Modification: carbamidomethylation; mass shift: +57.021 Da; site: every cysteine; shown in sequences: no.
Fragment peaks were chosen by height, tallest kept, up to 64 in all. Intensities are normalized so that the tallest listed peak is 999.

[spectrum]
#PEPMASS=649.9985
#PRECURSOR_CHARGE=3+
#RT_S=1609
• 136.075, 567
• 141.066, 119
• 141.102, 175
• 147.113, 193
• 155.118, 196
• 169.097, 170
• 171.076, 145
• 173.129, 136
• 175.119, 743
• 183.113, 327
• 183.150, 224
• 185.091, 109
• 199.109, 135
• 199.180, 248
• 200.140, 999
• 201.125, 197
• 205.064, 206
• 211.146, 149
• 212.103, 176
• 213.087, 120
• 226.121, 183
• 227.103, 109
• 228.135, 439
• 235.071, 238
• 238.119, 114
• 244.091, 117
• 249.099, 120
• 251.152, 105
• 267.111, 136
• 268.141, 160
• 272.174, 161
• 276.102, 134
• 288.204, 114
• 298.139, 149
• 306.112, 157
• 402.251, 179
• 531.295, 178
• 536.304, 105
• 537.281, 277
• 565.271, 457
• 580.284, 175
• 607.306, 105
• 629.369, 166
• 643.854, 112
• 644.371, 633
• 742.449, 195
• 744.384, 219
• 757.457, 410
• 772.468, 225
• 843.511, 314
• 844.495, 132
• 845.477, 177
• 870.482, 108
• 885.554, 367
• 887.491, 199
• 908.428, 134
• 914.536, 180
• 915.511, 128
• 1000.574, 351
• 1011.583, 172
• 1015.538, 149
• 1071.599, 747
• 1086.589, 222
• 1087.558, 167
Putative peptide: M[+15.9949]SALNESLAQDKLELNR
Probability: 0.99
Modified residues: oxidation on M1
Bond coverage: 11 of 16
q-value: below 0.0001
Protein: Rootletin (Crocc, Q8CJ40)
Position in protein: 742-758
Species: Mus musculus
Order not shown by the fragments: M1-S2, L4-E6, S7-L8, L15-N16
Identified fragments:
171.076 → b2-CH4SO
175.119 → y1
235.071 → b2
306.112 → b3
402.251 → y3
531.295 → y4
643.854 → y11 2+
644.371 → y5
772.468 → y6
870.482 → y7-NH3
887.491 → y7
1015.538 → y8
1086.589 → y9

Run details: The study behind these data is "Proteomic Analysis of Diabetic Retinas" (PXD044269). Origin (species): Mus musculus. Recorded for this sample: strain: C57BL/6J; material: retina; extract: global proteome (no glycan enrichment). The protease here was trypsin. The spectra come from LTQ Orbitrap Velos, and fragmentation was by HCD.